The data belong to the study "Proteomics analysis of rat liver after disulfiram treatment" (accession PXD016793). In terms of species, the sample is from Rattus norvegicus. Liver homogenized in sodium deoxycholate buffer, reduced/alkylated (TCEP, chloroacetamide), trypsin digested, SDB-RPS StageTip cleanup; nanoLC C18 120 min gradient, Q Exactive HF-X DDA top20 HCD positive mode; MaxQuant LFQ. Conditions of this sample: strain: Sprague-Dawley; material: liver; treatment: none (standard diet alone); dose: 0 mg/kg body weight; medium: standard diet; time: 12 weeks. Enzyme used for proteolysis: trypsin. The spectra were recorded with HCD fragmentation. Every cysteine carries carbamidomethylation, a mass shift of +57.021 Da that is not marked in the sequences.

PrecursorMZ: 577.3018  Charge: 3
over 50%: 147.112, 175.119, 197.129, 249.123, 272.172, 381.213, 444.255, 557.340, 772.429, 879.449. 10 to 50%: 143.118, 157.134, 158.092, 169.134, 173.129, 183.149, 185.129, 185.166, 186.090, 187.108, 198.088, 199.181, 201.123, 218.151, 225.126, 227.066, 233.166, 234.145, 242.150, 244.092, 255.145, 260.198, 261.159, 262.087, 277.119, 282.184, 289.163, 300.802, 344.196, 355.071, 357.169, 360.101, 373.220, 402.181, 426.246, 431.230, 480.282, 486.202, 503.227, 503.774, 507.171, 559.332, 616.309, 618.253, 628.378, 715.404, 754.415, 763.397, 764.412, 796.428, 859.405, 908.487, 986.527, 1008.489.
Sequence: IQCTLQDVGSALATPR (confidence 99%)
Modified residues: only the fixed ones; Calculated mass: 1728.8829 Da; Precursor error: +0.4 ppm; Matched intensity: 39%; Protein: Metabolism of cobalamin associated B (Mmab, A0ABK0L5G5); Position in protein: 111-126; Taxon: Rattus norvegicus; Measured neutral mass: 1728.884 Da; Residues whose order the peaks leave open: I1-Q2
Annotation:
ion	m/z
y1-NH3	158.09
y1	175.12
b2-NH3	225.13
b2	242.15
y2-NH3	255.15
y2	272.17
y3	373.22
b3	402.18
y4-H2O	426.25
y4	444.26
b4-NH3	486.20
b4	503.23
y5	557.34
b5	616.31
y6	628.38
y7	715.40
y8-H2O	754.42
y8	772.43
b7	859.41
y10	986.53